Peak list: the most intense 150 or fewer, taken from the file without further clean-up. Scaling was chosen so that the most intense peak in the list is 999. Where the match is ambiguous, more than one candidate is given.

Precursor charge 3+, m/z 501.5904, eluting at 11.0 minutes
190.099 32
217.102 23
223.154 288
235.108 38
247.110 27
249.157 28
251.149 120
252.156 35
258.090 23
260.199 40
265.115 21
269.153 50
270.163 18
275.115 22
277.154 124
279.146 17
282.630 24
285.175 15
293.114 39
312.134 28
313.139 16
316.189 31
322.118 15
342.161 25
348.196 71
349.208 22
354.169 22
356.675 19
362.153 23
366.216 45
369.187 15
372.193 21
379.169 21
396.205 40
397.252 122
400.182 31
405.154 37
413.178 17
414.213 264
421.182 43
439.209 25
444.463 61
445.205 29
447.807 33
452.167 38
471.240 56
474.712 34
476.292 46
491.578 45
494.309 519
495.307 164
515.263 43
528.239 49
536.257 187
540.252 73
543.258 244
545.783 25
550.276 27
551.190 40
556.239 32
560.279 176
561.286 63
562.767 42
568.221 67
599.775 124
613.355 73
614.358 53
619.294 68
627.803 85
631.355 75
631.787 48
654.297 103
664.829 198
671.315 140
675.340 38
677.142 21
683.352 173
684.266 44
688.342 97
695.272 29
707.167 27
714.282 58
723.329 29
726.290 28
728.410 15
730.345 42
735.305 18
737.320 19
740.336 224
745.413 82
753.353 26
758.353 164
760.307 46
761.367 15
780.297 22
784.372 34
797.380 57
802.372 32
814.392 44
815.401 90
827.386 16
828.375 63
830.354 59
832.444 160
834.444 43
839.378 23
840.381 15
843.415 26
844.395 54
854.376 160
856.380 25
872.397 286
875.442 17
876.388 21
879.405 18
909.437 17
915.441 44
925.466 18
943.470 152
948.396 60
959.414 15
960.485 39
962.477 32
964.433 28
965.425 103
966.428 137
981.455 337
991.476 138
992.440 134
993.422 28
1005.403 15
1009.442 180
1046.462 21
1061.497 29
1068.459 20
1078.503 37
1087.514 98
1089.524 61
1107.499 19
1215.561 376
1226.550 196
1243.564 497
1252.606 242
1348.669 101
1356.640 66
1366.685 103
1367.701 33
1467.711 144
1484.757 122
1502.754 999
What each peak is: 260.199 y2 +IK, 397.252 y3 +H, 494.309 y4 +P, 631.355 y5 +H, 316.189 y5++, 745.413 y6 +N, 832.444 y7 +S, 960.485 y8 +Q, 1089.524 y9 +E, 1252.606 y10 +Y, 683.352 y11++ +L, 251.149 b2 +HL, 414.213 b3 +Y, 543.258 b4 +E, 671.315 b5 +Q, 758.353 b6 +S, 872.397 b7 +N, 1009.442 b8 +H, 1243.564 b10 +PH, 1356.640 b11 +I, 815.401 y7-NH3, 943.470 y8-NH3, 1348.669 y11-NH3, 396.205 b3-H2O, 654.297 b5-NH3, 740.336 b6-H2O, 854.376 b7-H2O, 992.440 b8-NH3, 1226.550 b10-NH3, 223.154 a2, 515.263 a4, 844.395 a7, 981.455 a8, 1215.561 a10, 1502.754 precursor, 277.154 LY internal, 293.114 YE internal
Candidates:
1) HLYEQSNHPHIK	0.99
Mods: none | Monoisotopic mass: 1501.7426 Da | Error: +4.5 ppm | Matched intensity: 58% | Bonds covered: 11 of 11 | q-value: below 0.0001 | Order not fixed by the main ion series: none

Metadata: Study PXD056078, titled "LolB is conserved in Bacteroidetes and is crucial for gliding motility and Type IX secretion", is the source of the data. Organism of origin: Flavobacterium johnsoniae. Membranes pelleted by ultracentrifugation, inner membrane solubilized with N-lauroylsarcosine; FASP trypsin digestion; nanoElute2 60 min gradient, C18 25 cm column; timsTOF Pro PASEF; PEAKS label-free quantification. Protease used: trypsin. Instrument = timsTOF Pro.